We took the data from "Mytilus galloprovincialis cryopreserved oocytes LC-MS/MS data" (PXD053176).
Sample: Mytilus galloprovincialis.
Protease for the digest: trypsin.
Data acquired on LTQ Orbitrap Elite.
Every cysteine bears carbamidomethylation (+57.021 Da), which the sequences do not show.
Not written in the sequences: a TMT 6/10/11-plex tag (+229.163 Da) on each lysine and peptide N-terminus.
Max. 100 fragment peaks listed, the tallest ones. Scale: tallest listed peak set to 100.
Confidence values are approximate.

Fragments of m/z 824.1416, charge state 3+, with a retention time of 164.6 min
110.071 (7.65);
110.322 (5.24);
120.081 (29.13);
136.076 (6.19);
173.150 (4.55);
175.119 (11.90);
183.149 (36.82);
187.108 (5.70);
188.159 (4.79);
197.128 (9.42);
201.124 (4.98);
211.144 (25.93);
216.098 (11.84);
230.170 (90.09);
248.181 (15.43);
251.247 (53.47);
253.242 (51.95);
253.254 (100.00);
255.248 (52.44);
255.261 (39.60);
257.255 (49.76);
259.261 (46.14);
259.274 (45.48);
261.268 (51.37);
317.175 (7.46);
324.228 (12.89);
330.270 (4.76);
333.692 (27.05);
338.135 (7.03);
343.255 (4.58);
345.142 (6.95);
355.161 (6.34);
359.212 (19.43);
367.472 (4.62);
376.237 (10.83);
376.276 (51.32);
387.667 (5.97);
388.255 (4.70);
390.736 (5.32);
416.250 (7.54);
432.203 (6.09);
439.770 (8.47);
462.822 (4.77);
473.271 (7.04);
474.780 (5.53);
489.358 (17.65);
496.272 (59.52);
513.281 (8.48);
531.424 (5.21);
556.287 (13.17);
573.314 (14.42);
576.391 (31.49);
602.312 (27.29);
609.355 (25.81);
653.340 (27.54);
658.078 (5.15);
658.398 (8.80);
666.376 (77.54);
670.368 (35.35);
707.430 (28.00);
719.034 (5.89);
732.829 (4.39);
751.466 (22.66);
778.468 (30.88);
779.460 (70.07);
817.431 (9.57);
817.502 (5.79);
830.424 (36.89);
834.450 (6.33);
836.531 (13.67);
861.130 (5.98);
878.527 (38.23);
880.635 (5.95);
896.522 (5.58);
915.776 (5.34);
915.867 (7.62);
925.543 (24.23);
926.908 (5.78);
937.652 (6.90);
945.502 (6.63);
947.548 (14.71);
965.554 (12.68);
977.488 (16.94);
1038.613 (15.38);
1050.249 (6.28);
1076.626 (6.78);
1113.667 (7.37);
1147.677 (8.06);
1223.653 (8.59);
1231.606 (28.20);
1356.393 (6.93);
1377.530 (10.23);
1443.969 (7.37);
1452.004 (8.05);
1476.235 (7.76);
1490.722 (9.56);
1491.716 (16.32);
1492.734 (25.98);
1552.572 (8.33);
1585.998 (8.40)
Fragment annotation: Imm-H (110.071) | Imm-F (120.081) | whole tag (230.170) | int. PIL (324.228) | b4^2 (333.692) | int. SQE (345.142) | int. QEP (355.161) | b1 (359.212) | y1 (376.276) | b6^2 (439.770) | y2 (489.358) | b2 (496.272) | y3 (576.391) | b3 (609.355) | b4 (666.376) | y4 (707.430) | a5 (751.466) | y5 (778.468) | b5 (779.460) | b6 (878.527) | y6 (925.543) | b7-H2O (947.548) | b7 (965.554) | y7 (1038.613)
Proposed peptide: EHIGIVSQEPILFAMSIK
Reliability: near certain
Other possibilities: none close
Modifications: only the fixed ones | Molecular formula: C108[13C]8H190N24[15N]2O30S | Theoretical neutral mass: 2469.4071 Da | Intensity explained: 38% | Bond coverage: 14 of 17 | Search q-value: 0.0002 | Measured neutral mass: 2469.403 Da | Residues the ladder does not order: Q8-I11